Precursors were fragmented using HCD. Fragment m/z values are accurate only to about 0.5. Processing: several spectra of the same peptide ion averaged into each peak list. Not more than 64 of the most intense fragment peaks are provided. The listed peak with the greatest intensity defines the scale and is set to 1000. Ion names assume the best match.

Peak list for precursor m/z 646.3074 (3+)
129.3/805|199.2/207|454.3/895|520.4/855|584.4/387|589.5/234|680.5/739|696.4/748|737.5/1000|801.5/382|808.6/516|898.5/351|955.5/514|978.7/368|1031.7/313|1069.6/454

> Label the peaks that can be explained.
737.5  b_7
454.3  y_3
520.4  b_5 or b_10²⁺
696.4  y_5
680.5  b_6
955.5  y_8
1069.6  y_9
898.5  y_7

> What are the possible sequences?
AHVLVC[+57.0215]GMNGTTIEFC[+57.0215]K
Match probability: 0.99

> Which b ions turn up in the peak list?
b6 and b7.

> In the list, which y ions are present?
y3, y5, y7, y8 and y9.

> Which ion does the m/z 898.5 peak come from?
m/z 898.5 corresponds to y_7, i.e. the last 7 residues (TTIEFCK), charge 1+.

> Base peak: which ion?
The peak at m/z 737.5 belongs to b_7, i.e. the first 7 residues (AHVLVCG), charge 1+.